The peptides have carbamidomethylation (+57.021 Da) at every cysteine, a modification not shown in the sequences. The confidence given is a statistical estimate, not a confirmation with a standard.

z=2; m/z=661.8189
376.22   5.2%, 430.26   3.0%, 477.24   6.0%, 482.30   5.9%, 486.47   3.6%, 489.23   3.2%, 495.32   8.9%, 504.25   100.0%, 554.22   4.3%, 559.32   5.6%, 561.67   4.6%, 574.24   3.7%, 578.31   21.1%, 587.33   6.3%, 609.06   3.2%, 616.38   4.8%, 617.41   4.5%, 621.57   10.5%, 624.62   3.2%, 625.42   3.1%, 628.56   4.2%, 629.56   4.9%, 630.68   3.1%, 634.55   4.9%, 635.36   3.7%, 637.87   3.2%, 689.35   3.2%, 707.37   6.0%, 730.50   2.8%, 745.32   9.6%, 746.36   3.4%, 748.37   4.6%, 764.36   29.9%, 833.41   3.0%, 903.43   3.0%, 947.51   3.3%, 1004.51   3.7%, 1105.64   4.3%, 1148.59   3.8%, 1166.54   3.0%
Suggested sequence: SLDSRGETTGSGR
Estimated confidence: near certain
PTMs: none
Formula: C50H87N19O23
Backbone bonds with an ion: 8 of 12
Neutral mass: 1321.623 Da
Peak annotations: y4 376.22 | y5 477.24 | y6 578.31 | y7 707.37 | y8 764.36 | y10(2+) 504.25 | b5 559.32 | b6 616.38 | b7 745.32 | b9 947.51 | b10 1004.51 | b12 1148.59 | y7-H2O 689.35 | y9-NH3 903.43 | y10-H2O(2+) 495.32

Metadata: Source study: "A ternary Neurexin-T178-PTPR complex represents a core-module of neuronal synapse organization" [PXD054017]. Organisms in this study: Mus musculus and Rattus norvegicus. Digestion of the proteins employed trypsin. Expect fragment mass errors of up to 0.5 m/z.